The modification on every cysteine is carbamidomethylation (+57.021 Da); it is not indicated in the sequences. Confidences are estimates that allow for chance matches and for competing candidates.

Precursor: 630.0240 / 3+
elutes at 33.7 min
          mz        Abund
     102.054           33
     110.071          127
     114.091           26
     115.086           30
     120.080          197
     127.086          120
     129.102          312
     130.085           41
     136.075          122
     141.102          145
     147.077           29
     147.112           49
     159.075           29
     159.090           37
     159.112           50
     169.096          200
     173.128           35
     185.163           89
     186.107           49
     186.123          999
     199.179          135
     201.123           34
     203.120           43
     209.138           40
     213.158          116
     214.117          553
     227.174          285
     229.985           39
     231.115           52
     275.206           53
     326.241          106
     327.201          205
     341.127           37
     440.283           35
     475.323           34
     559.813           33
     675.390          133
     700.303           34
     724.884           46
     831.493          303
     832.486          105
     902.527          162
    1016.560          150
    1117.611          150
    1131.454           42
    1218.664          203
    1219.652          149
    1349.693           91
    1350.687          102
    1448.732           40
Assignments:
147.112	y1
275.206	y2
475.323	y4
675.390	y6
831.493	y8
902.527	y9
1016.560	y10
1117.611	y11
1218.664	y12
1349.693	y13
724.884	y14^2
214.117	b2
327.201	b3
440.283	b4
129.102	y1-H2O
130.085	y1-NH3
186.123	a2
173.128	TV-CO internal
185.163	VI-CO internal
199.179	IL-CO internal
201.123	TV internal
203.120	VM-CO internal
213.158	VI internal
227.174	IL internal
231.115	VM internal
326.241	VIL internal
102.054	imm(E)
1350.687	y13 iso1
ID: NVILVMTTNAGVAETVKK, probability 99%
Elemental formula: C82H146N22O26S
Theoretical neutral mass: 1887.0499 Da
Error: +0.1 ppm
Bonds covered: 13 of 17
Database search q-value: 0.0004
Protein: ATP-dependent Clp protease, ATP-binding subunit ClpA (VC_1144, Q9KSW2)
Protein's organism: Vibrio cholerae
Neutral mass: 1887.050 Da

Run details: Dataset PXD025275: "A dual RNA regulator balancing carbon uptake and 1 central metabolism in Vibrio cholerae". The biological material was derived from Vibrio cholerae O1 biovar El Tor str. N16961. Conditions of this sample: material: cell lysate immunoprecipitate; genotype: wild type with empty vector control; treatment: anti-FLAG pull-down; medium: LB; time: mid-log phase. Cleaved with trypsin. Recorded with HCD fragmentation (instrument: Q Exactive Plus).